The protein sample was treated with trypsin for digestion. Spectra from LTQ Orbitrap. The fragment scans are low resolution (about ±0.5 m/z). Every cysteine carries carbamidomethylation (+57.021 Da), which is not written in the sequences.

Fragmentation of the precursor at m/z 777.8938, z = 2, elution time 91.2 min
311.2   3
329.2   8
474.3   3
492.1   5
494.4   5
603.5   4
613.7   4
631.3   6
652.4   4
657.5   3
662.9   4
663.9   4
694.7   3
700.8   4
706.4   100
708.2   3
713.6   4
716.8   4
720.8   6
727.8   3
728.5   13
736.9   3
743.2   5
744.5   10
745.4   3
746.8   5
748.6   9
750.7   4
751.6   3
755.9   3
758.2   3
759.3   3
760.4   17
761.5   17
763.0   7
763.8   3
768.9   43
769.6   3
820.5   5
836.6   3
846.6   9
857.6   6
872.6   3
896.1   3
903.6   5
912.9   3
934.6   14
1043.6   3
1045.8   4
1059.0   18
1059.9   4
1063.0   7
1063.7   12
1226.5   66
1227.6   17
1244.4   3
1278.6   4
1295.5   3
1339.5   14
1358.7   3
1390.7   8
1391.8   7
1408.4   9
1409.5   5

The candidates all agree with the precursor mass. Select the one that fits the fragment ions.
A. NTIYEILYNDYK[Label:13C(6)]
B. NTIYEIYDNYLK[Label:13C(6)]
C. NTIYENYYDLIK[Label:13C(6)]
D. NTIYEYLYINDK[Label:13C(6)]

Selected: C, NTIYENYYDLIK[Label:13C(6)].

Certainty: almost certain, 99%
Identified fragments: b(3)-H2O = 311.2, b(3) = 329.2, b(4)-H2O = 474.3, b(4) = 492.1, y(4) = 494.4, y(5) = 657.5, y(11)++ = 720.8, parent-H2O++ = 768.9, y(6) = 820.5, y(7) = 934.6, y(8) = 1063.7, y(9) = 1226.5, y(9) 13C = 1227.6, y(10) = 1339.5